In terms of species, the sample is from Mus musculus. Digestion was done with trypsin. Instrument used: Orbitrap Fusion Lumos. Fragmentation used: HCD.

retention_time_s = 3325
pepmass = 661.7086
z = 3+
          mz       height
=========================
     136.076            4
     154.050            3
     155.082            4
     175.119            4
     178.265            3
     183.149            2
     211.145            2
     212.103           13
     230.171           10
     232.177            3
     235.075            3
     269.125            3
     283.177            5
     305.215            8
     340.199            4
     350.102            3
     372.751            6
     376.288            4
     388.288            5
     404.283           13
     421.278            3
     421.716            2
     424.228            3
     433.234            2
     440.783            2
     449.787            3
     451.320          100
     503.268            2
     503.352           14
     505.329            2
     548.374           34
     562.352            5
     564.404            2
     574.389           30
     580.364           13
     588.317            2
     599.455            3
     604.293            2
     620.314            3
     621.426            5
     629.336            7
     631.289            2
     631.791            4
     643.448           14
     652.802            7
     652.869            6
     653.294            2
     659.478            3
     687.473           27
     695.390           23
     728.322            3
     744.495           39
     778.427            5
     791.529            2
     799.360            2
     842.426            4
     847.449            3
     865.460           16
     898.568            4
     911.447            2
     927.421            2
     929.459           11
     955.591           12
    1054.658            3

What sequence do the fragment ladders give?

The precursor appears at m/z 661.7086 with charge 3+; its neutral mass is 1982.104 Da.

With water plus a proton (19.018) as the starting point, the y ladder from the C-terminus reads:
y1 451.320: +432.302 = K(+304.21)
y2 580.364: +129.044 = E
y3 695.390: +115.026 = D
y4 842.426: +147.036 = M(+15.99)
y5 929.459: +87.033 = S
Intact peptide (MH+) less the final y ion: 1053.65 = a gap, not read here

b series (read from the N-terminus; start 1.007, a proton):
b1 404.283: +403.276 = V with the terminal +304.21
b2 503.352: +99.069 = V
b3 574.389: +71.037 = A
b4 687.473: +113.084 = L/I
b5 744.495: +57.022 = G
b7 898.568: +154.073 = maybe G + P; order not shown
b8 955.591: +57.023 = G
b9 1054.658: +99.067 = V

So far the sequence reads (+304.21)-VVALG[154.073 Da]GVSM(+15.99)DEK(+304.21), with masses in place of the unread parts. Any L could be I.

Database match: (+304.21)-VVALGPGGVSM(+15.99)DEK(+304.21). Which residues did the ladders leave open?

154.073 = PG (calculated 154.074)
Calculated mass 1982.100 Da; observed 1982.104 Da.

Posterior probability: 0.99
Explained peaks:
- y1+, 451.320
- y2+, 580.364
- y3+, 695.390
- y4+, 842.426
- y4++, 421.716
- y5+, 929.459
- y9++, 620.314
- b1+, 404.283
- b2+, 503.352
- b3+, 574.389
- b4+, 687.473
- b5+, 744.495
- b7+, 898.568
- b8+, 955.591
- b9+, 1054.658
- y2-H2O+, 562.352
- y4-CH4SO+, 778.427
- y5-CH4SO+, 865.460
- y5-H2O+, 911.447
- y9-CH4SO++, 588.317
- a1+, 376.288
- a4+, 659.478
- internal GP, 155.082
- internal GPG, 212.103
- internal SM(+15.99), 235.075
- internal GPGG, 269.125
- internal SM(+15.99)D, 350.102
- tag ion, 305.215